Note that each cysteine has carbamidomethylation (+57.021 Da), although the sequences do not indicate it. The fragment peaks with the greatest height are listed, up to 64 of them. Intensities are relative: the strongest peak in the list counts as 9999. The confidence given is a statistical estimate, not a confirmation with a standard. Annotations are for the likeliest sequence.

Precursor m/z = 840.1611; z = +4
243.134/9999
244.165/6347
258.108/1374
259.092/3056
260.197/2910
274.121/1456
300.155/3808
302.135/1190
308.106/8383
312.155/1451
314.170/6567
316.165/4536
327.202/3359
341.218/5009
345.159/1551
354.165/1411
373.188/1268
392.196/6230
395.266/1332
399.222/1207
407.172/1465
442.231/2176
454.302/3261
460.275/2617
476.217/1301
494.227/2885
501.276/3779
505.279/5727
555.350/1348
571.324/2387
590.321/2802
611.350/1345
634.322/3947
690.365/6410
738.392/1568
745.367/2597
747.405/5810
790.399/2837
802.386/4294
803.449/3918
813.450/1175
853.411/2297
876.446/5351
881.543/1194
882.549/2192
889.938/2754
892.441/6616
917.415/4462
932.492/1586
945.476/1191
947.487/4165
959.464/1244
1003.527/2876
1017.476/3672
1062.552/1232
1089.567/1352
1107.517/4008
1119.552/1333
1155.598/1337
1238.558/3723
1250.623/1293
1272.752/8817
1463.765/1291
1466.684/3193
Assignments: -
Peptide candidates: no reliable match
Precursor neutral mass: 3356.615 Da

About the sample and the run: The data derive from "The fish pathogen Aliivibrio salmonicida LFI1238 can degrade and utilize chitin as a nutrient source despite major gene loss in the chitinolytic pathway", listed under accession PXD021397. Sample origin: Aliivibrio salmonicida LFI1238. Recorded for this sample: strain: LFI1238; medium: minimal medium with 1% beta-chitin as sole carbon source; time: mid-exponential phase. Digestion was done with trypsin. Recorded with HCD fragmentation (instrument: Q Exactive).